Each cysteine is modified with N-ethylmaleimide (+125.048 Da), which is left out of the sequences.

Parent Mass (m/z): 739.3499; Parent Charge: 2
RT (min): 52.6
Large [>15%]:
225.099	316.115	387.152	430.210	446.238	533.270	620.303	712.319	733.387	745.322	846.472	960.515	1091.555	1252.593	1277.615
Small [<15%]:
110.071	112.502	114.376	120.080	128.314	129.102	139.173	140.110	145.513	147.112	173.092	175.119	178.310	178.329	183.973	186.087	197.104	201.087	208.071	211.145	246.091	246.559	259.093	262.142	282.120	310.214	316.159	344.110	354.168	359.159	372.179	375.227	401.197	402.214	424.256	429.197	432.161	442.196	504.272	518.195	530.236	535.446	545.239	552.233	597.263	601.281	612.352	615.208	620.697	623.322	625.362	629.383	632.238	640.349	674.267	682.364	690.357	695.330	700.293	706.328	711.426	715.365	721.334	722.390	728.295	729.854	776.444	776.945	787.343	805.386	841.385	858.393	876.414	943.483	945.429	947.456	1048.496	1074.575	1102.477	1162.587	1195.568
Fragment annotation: 175.119: y1 +R, 446.238: y4 +PSS, 533.270: y5 +S, 620.303: y6 +S, 733.387: y7 +I, 846.472: y8 +L, 960.515: y9 +N, 1091.555: y10 +M, 1162.587: y11 +A, 1277.615: y12 +D, 201.087: b2 +AE, 316.115: b3 +D, 387.152: b4 +A, 518.195: b5 +M, 632.238: b6 +N, 745.322: b7 +L, 945.429: b9 +IS, 943.483: y9-NH3, 695.330: y13-NH3++, 615.208: b6-NH3, 728.295: b7-NH3, 841.385: b8-NH3, 173.092: a2, 359.159: a4, 246.091: internal MN, 430.210: internal AMNL
Best hit: AEDAMNLISSPSSR, probability 99%
Molecular formula: C59H100N18O24S | Theoretical neutral mass: 1476.6879 Da | Precursor error: -1.8 ppm | Matched intensity: 55% | Backbone bonds with an ion: 10 of 13 | Protein's organism: Rhodotorula toruloides

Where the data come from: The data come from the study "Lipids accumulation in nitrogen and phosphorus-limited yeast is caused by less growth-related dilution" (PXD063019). Species in the dataset: Yarrowia lipolytica and Rhodotorula toruloides. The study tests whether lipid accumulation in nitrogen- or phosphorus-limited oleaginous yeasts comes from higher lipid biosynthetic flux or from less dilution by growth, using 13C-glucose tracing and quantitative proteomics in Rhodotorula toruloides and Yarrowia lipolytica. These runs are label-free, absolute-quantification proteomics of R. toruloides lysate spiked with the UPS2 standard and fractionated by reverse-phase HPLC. Experimental condition: strain: IFO0880; material: cells; method: label-free data-dependent acquisition, Orbitrap Fusion Lumos. For digestion, trypsin was used. Fragmentation used: HCD.